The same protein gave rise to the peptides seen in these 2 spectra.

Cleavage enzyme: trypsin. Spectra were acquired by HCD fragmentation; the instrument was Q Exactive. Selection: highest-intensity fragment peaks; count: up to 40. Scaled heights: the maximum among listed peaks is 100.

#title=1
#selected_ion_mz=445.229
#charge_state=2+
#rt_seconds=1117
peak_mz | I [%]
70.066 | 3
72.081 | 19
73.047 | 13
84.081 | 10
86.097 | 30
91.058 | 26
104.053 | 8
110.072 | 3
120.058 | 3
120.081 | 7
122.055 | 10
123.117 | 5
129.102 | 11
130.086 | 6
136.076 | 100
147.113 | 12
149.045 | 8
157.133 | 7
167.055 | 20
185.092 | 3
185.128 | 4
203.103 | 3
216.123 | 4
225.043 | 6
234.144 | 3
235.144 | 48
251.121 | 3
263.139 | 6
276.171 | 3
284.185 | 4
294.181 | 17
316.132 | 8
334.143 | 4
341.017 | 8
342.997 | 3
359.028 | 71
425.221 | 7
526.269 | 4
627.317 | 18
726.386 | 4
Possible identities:
1) YVTTMFK (prob. 0.99)
Annotated peaks: y1 = 147.113 | y2 = 294.181 | y3 = 425.221 | y4 = 526.269 | y5 = 627.317 | y6 = 726.386 | b2 = 263.139 | y1-H2O = 129.102 | y1-NH3 = 130.086 | y2-H2O = 276.171 | a2 = 235.144 | internal TT-H2O = 185.092 | internal TT = 203.103 | internal TTM-H2O = 316.132 | internal TTM = 334.143 | immonium V = 72.081 | immonium K-NH3 = 84.081 | immonium M = 104.053 | immonium F = 120.081 | immonium Y = 136.076

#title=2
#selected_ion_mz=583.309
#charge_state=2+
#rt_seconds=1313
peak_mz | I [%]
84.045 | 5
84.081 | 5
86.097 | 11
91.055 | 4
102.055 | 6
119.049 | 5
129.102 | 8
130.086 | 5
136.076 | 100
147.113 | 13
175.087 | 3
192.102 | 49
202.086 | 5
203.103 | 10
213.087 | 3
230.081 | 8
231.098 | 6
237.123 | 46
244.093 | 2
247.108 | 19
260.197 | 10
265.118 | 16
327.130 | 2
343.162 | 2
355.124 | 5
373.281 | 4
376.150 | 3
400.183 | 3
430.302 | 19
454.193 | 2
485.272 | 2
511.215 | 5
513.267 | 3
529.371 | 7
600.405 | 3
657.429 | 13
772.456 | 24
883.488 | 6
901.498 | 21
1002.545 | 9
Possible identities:
1) YTEN[Deamidated]GAVGLLK (prob. 0.99)
Annotated peaks: y1 = 147.113 | y2 = 260.197 | y3 = 373.281 | y4 = 430.302 | y5 = 529.371 | y6 = 600.405 | y7 = 657.429 | y8 = 772.456 | y9 = 901.498 | y10 = 1002.545 | b2 = 265.118 | y1-H2O = 129.102 | y1-NH3 = 130.086 | y9-H2O = 883.488 | b2-H2O = 247.108 | b3-H2O = 376.150 | a2 = 237.123 | internal TE-CO = 203.103 | internal TE-H2O = 213.087 | internal TE = 231.098 | internal N[Deamidated]GA = 244.093 | internal N[Deamidated]GAV = 343.162 | immonium E-H2O = 84.045 | immonium K-NH3 = 84.081 | immonium L/I = 86.097 | immonium E = 102.055 | immonium Y = 136.076

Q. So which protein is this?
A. FMN-dependent NADH:quinone oxidoreductase (azoR, B5Y659, Coprothermobacter proteolyticus).

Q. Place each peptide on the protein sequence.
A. YTENGAVGLLK (117-127), YVTTMFK (155-161).

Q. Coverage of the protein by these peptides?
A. The peptides include 18 of the 201 residues of the protein (9%).